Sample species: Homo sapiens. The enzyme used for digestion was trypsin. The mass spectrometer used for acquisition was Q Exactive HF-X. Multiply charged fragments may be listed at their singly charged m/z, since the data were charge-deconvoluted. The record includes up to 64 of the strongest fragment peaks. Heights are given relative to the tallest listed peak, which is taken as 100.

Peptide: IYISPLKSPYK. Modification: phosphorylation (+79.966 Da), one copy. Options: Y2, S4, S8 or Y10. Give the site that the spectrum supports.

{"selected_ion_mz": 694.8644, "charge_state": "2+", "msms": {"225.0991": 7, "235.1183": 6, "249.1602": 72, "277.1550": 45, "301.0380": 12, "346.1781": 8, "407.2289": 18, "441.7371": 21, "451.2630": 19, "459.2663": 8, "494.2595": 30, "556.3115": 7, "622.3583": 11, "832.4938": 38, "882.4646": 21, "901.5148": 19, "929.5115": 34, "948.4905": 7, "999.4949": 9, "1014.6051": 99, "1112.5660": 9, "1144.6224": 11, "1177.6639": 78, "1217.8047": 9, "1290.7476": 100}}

Result: site S4, IYIS(+79.97)PLKSPYK. With the modification on S4 there is a fit to b2 at 277.1550, y8 at 999.4949 and y9 at 1112.5660; with it on Y2 there is not. Placement on S4 fits y4 at 494.2595, y5 at 622.3583 and y7 at 832.4938; placement on S8 does not. S4 accounts for y3 at 407.2289, y4 at 494.2595 and y7 at 832.4938, which Y10 cannot do.

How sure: near certain
Ion assignments: 1014.61 [y9-H3PO4], 1177.66 [y10-H3PO4], 249.16 [a2], 277.16 [b2], 832.49 [y7], 494.26 [y4], 901.51 [y8-H3PO4], 451.26 [y8-H3PO4^2+], 407.23 [y3], 622.36 [y5], 1112.57 [y9], 999.49 [y8], 459.27 [b4-H3PO4], 556.31 [b5-H3PO4]